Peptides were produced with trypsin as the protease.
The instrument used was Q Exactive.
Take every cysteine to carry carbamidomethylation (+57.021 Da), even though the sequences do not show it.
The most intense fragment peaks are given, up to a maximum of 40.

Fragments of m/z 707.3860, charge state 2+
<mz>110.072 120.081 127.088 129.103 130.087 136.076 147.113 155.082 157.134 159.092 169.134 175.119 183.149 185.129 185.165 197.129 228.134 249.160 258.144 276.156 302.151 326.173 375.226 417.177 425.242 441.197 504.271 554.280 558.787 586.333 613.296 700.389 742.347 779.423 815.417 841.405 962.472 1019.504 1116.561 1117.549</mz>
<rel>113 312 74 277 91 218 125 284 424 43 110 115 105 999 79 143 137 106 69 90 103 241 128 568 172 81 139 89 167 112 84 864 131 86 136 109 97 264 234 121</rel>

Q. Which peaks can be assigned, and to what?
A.
120.081	imm F
127.088	int PG-CO
129.103	y1-H2O
130.087	y1-NH3
147.113	y1
155.082	int PG
157.134	a2
169.134	int PV-CO
185.129	b2
197.129	int PV
258.144	y2-H2O
276.156	y2
302.151	int PGF
326.173	int PVE
375.226	y3
417.177	int PGFD
425.242	int PVEV
441.197	int DPVE
504.271	y4
554.280	int PVEVE
558.787	y10++
613.296	int PGFDPV
700.389	y6
815.417	y7
1019.504	y9
1116.561	y10

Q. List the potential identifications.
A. IALPGFDPVEVEK (99%)

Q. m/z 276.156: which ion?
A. m/z 276.156 corresponds to y2, i.e. the last 2 residues (EK), charge 1+.